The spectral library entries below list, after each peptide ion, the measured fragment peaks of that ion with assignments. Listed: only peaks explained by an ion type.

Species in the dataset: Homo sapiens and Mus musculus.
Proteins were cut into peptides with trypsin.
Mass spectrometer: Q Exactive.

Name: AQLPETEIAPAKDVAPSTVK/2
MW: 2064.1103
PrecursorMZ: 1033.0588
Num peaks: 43
147.113 7 y_1
183.077 12 b_2-NH3
200.103 80 b_2
227.102 10 PE internal
246.182 3 y_2
310.140 6 PET-H2O internal
313.187 20 b_3
328.152 10 PET internal
340.186 3 LPE internal
457.191 14 PETE internal
531.313 31 y_5
570.275 14 PETEI internal
582.328 10 PAKDVA internal
592.338 4 y_12^2
602.350 12 y_6
640.336 4 b_6
641.313 14 PETEIA internal
701.420 10 y_7
741.374 3 a_7
751.365 4 b_7-H2O
763.926 8 y_15^2
769.381 9 b_7
816.446 5 y_8
867.965 4 y_17-H2O^2
876.974 75 y_17^2
877.472 100 y_17^2 iso1
882.460 8 b_8
933.520 16 y_18^2
934.015 29 y_18^2 iso1
944.541 4 y_9
953.499 11 b_9
1015.565 4 y_10
1024.064 4 p-H2O^2
1024.556 10 p-NH3^2
1112.632 56 y_11
1183.670 32 y_12
1296.767 12 y_13
1425.809 9 y_14
1526.852 7 y_15
1655.889 5 y_16
1656.891 5 y_16 iso1
1752.948 26 y_17
1753.940 33 y_17 iso1
Chance of being right: 0.99